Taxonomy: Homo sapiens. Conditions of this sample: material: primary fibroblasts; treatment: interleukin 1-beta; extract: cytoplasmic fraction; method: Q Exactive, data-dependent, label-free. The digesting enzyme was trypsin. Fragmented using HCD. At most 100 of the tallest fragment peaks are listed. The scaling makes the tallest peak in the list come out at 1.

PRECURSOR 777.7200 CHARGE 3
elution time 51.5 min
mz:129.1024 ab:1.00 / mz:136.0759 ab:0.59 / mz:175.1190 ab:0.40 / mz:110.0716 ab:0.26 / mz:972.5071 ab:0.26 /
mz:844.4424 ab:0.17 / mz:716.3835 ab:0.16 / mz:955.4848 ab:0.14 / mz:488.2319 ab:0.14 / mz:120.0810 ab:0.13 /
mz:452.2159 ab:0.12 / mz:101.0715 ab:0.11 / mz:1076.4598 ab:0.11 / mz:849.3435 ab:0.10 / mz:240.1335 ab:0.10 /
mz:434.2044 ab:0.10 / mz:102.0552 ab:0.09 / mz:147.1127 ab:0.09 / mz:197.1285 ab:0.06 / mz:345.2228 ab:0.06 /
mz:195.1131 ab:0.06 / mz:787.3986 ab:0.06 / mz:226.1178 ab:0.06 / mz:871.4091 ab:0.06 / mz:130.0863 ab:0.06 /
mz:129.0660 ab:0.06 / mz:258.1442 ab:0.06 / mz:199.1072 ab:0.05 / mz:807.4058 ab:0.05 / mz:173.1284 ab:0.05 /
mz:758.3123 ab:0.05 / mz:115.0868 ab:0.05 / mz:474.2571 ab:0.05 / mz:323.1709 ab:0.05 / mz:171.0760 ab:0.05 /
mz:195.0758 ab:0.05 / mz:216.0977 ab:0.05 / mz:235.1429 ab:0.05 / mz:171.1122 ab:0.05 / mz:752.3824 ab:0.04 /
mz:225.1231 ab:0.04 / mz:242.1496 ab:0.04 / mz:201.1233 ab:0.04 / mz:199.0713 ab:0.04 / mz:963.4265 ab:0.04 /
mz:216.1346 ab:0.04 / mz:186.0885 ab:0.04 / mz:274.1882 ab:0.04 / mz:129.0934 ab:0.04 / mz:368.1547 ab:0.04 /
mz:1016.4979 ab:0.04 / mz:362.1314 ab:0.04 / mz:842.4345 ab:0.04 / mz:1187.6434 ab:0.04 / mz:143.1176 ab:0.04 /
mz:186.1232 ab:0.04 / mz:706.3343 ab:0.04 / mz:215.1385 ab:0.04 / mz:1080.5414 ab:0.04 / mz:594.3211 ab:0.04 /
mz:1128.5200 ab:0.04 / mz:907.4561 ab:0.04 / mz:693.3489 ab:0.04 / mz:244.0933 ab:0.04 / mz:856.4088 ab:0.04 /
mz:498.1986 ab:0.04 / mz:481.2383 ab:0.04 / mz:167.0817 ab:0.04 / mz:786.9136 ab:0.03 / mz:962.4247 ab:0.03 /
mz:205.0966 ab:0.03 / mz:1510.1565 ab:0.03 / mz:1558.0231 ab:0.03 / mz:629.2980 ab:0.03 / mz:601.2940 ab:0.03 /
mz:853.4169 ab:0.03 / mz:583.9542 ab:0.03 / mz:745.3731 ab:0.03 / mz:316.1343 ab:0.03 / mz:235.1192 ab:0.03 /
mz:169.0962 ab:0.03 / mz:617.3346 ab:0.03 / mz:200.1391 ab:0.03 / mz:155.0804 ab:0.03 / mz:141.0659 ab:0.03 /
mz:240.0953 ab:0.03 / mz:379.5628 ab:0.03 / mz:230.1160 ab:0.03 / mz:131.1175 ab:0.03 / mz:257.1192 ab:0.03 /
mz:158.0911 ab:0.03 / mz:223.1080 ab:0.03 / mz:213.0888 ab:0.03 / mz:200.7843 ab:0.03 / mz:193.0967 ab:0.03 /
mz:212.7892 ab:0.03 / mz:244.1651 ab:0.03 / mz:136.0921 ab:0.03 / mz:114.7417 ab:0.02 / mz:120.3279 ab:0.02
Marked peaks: {"y1+": 175.1190, "y2+": 274.1882, "y3+": 345.2228, "y6+": 716.3835, "y7+": 844.4424, "y8+": 972.5071, "y10+": 1187.6434, "y10++": 594.3211, "y14++": 787.3986, "y1-NH3+": 158.0911, "y8-NH3+": 955.4848, "y15-H2O++": 842.4345, "b3-NH3++": 186.0885, "a1+": 101.0715, "imm E": 102.0552}
Best match: QMKELQAAN(+0.98)ESKQQELEAVR, outside chance; else QMKELQAANESKQQELEAVR with an M+1 precursor, outside chance; else QMKELQ(+0.98)AANESKQQELEAVR, outside chance; else Q(+0.98)MKELQAANESKQQELEAVR, outside chance
Taxon: Homo sapiens | Precursor neutral mass: 2330.138 Da